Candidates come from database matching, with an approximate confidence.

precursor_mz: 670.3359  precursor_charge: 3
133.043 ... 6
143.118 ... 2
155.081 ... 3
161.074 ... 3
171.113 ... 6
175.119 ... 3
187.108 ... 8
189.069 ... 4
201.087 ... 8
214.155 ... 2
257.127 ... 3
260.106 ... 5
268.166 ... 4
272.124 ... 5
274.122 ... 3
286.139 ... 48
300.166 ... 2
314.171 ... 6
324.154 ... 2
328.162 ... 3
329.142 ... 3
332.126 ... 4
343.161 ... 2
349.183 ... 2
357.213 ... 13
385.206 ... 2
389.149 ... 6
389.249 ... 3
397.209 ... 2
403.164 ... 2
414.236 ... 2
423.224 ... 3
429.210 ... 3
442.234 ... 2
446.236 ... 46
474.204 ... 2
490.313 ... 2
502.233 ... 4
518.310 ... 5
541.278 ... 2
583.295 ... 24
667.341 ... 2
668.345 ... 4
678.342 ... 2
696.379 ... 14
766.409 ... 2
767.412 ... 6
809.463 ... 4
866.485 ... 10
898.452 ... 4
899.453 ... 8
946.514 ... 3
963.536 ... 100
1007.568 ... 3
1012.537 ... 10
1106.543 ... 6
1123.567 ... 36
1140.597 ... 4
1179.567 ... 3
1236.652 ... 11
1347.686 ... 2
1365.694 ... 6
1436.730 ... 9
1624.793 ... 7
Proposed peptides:
1) LGDVGMAELC[+57.0215]PGLLHPSSR 99%
Calculated mass: 2007.9870 Da
Precursor error: -0.6 ppm
Explained intensity: 83%
Cleavages seen: 16 of 18
Neutral mass: 2007.986 Da
Peaks accounted for:
963.536: y9
286.139: b3
446.236: y4
1123.567: y10
583.295: y5
696.379: y6
357.213: a4
1236.652: y11
866.485: y8
1436.730: y13
201.087: AE internal
1624.793: y15
171.113: b2
1365.694: y12
1106.543: y10-NH3
133.043: imm. C(cam)
314.171: AEL internal
389.149: GMAE internal
518.310: PGLLH internal
272.124: GDV internal
260.106: GMA internal
268.166: PGL internal
809.463: y7
332.126: MAE internal
189.069: GM internal
946.514: y9-NH3
274.122: LC[+57.0215] internal
155.081: PG internal
429.210: y4-NH3
175.119: y1
161.074: GM-CO internal
1347.686: y12-H2O
403.164: ELC[+57.0215] internal
349.183: y3
442.234: b5
414.236: a5
385.206: b4
474.204: AELC[+57.0215] internal
143.118: a2

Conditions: The protease here was trypsin. MS used: Orbitrap Fusion Lumos.